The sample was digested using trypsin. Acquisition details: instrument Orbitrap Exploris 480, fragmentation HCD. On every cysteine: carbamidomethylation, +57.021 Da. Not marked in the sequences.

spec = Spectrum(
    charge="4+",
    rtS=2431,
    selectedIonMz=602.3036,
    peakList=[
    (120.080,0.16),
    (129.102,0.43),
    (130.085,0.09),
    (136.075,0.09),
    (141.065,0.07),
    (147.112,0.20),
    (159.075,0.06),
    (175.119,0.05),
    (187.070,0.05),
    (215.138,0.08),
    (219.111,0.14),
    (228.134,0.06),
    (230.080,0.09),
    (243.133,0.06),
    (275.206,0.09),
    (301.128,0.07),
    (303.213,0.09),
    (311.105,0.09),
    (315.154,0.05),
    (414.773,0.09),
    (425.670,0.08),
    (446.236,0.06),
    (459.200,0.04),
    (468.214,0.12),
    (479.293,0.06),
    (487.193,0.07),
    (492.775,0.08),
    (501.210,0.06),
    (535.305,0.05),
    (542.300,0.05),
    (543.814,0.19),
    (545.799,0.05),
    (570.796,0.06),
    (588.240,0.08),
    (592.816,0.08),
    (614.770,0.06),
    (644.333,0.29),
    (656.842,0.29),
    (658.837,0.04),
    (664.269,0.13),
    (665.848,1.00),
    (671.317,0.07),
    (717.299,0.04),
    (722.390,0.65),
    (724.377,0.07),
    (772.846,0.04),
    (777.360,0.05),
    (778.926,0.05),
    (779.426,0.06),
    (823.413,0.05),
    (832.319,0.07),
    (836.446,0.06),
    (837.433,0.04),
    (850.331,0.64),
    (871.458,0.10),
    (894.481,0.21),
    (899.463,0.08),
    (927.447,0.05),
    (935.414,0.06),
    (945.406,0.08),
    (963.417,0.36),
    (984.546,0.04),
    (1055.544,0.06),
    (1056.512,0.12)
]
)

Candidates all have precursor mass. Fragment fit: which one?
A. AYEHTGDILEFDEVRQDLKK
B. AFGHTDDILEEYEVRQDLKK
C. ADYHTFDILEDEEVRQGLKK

C = ADYHTFDILEDEEVRQGLKK. Per candidate, the matched b and y ions number 3 for A, 4 for B and 15 for C.

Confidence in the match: 0.99
Marked peaks: 120.080 imm. F; 129.102 y1-H2O; 130.085 y1-NH3; 136.075 imm. Y; 147.112 y1; 159.075 a2; 187.070 b2; 215.138 int. LE-CO; 243.133 int. LE; 275.206 y2; 301.128 int. YH; 414.773 y7 2+; 425.670 b7 2+; 479.293 y8 2+; 487.193 b4; 501.210 int. HTFD; 535.305 y9-NH3 2+; 543.814 y9 2+; 588.240 b5; 592.816 y10-NH3 2+; 656.842 y11-H2O 2+; 665.848 y11 2+; 717.299 b6-H2O; 722.390 y12 2+; 778.926 y13 2+; 779.426 y13 2+ isotope; 832.319 b7-H2O; 836.446 y14 2+; 850.331 b7; 945.406 b8-H2O; 963.417 b8